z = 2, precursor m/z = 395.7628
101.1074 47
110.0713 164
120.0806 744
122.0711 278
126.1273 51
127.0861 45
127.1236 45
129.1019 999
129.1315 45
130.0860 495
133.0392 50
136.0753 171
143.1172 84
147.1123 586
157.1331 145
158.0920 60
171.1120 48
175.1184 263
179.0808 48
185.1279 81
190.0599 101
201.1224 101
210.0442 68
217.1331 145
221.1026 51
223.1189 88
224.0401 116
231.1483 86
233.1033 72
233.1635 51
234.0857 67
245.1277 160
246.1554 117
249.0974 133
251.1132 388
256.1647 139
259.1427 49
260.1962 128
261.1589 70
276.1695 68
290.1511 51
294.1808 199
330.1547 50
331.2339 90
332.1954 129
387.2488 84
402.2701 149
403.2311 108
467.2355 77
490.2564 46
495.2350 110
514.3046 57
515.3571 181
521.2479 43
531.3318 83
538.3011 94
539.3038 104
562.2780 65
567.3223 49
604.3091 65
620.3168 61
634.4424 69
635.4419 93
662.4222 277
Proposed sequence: KFLAALK, almost certain, 99%
Modifications: none
Chemical formula: C39H67N9O8
Mass error: -0.3 ppm
Explained intensity: 49%
Order not fixed by the main ion series: none
Peaks accounted for: 129.1019 y1-H2O, 120.0806 immonium F, 147.1123 y1, 130.0860 y1-NH3, 662.4222 y6, 515.3571 y5, 402.2701 y4, 256.1647 internal-LAA, 332.1954 internal-FLA, 260.1962 y2, 403.2311 internal-FLAA, 331.2339 y3, 387.2488 prec-NH3(2+), 531.3318 b5, 276.1695 b2, 514.3046 b5-NH3, 259.1427 b2-NH3, 101.1074 a1

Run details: For digestion, trypsin was used. The instrument in this experiment was Q Exactive HF.